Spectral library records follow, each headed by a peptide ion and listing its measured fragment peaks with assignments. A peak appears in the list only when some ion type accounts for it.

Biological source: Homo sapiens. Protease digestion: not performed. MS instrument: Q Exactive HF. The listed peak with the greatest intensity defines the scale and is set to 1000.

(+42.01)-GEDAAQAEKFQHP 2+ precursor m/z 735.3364
102.055(86) "imm. E"; 110.072(1000) "imm. H"; 116.071(219) "y1"; 120.081(123) "imm. F"; 229.082(229) "b2"; 235.119(204) "y2-H2O"; 245.077(126) "int ED"; 253.129(203) "y2";
316.113(112) "a3"; 344.108(823) "b3"; 387.148(73) "a4"; 415.145(792) "b4"; 486.182(371) "b5"; 563.781(90) "y10++"; 656.350(109) "y5"; 677.803(115) "b12++";
685.278(158) "b7"; 785.388(110) "y6"; 856.429(196) "y7"; 984.491(105) "y8"; 1055.529(140) "y9"; 1089.478(97) "b10"; 1217.545(318) "b11"
Conf.: confident, 99%

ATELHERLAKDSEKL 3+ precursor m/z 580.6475
132.103(223) "y1"; 145.097(690) "a2"; 155.081(552) "b2-H2O"; 173.093(554) "b2"; 260.196(478) "y2"; 284.125(560) "b3-H2O"; 302.136(215) "b3"; 476.272(262) "y4";
556.973(470) "y14+++"; 574.653(363) "parent-H2O+++"; 574.973(557) "parent-NH3+++"; 654.351(553) "y11-H2O++"; 654.845(364) "y11-NH3++"; 663.361(794) "y11++"; 719.906(741) "y12++"; 740.870(301) "b13++";
775.920(204) "y13-NH3++"; 784.431(1000) "y13++"; 834.952(210) "y14++"; 835.446(263) "y14++ iso1"
Conf.: confident, 99%

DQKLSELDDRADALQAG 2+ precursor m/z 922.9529
244.092(468) "b2"; 257.122(191) "y3-H2O"; 275.134(169) "y3"; 372.186(179) "b3"; 467.259(201) "b4-H2O"; 485.271(427) "b4"; 574.294(230) "y6"; 645.331(517) "y7";
728.364(168) "y14-H2O++"; 729.342(149) "b13++"; 801.419(408) "y8"; 849.920(415) "b15++"; 865.423(272) "y16++"; 885.425(205) "b16++"; 913.942(231) "parent-H2O++"; 914.433(397) "parent-NH3++";
916.453(274) "y9"; 1031.482(198) "y10"; 1144.549(294) "y11"; 1273.617(218) "y12"; 1360.636(1000) "y13"
Conf.: confident, 99%